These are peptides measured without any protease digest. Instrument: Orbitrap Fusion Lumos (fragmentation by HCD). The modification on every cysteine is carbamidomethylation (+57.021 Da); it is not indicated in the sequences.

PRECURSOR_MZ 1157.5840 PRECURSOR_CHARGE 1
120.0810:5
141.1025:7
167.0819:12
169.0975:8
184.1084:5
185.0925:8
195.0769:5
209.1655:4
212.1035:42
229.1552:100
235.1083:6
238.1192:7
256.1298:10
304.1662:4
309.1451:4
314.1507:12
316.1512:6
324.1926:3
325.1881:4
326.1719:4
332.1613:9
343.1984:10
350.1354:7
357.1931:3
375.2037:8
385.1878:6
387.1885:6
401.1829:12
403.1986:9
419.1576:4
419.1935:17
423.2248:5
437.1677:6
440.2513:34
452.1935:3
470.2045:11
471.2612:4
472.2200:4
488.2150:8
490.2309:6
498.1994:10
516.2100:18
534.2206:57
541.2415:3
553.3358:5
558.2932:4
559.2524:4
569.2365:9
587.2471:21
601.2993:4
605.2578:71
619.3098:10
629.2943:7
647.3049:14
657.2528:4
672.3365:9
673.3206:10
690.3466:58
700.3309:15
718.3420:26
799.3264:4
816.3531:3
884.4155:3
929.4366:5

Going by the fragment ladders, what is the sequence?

With a charge of 1+, the precursor at m/z 1157.5840 amounts to 1156.577 Da as a neutral molecule.

The y series is read from the C-terminus and starts from water plus a proton (19.018):
y2 229.1552: +210.1374 = tentatively L/I + P, order unknown
y3 343.1984: +114.0432 = N
y4 440.2513: +97.0529 = P
y5 553.3358: +113.0845 = L/I
Remainder from the last y ion to MH+: 604.25 = residues left unassigned

b ions, from the N-terminus, starting at a proton (1.007):
b2 169.0975: +168.0902 = tentatively A + P, order unknown
b3 256.1298: +87.0323 = S
b4 403.1986: +147.0688 = F
b5 490.2309: +87.0323 = S
b6 605.2578: +115.0269 = D
b7 718.3420: +113.0842 = L/I
b9 929.4366: +211.0946 = tentatively N + P, order unknown
MH+ - H2O - last b ion: 210.14 = tentatively L/I + P, order unknown

Together the steps give {168.0902}SFSDLPN{210.1374}, with each open stretch written as its mass. L is written for L/I.

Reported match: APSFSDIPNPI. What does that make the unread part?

The gap of 168.0902 is AP, calculated 168.090.
The gap of 210.1374 is PI, calculated 210.137.
The peptide's calculated mass is 1156.576 Da.

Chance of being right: 0.99
Peak labels: 120.0810 -> F immonium, 141.1025 -> a(2), 167.0819 -> internal PS-H2O, 169.0975 -> b(2), 184.1084 -> internal PN-CO, 185.0925 -> internal PS, 212.1035 -> internal PN, 229.1552 -> y(2), 235.1083 -> internal SF, 256.1298 -> b(3), 314.1507 -> internal PSF-H2O, 316.1512 -> internal SDI, 325.1881 -> y(3)-H2O, 326.1719 -> internal DIP, 332.1613 -> internal PSF, 343.1984 -> y(3), 350.1354 -> internal FSD, 375.2037 -> a(4), 403.1986 -> b(4), 419.1935 -> internal PSFS, 437.1677 -> internal SFSD, 440.2513 -> y(4), 472.2200 -> b(5)-H2O, 490.2309 -> b(5), 534.2206 -> internal PSFSD, 553.3358 -> y(5), 587.2471 -> b(6)-H2O, 605.2578 -> b(6), 647.3049 -> internal PSFSDI, 690.3466 -> a(7), 700.3309 -> b(7)-H2O, 718.3420 -> b(7), 929.4366 -> b(9)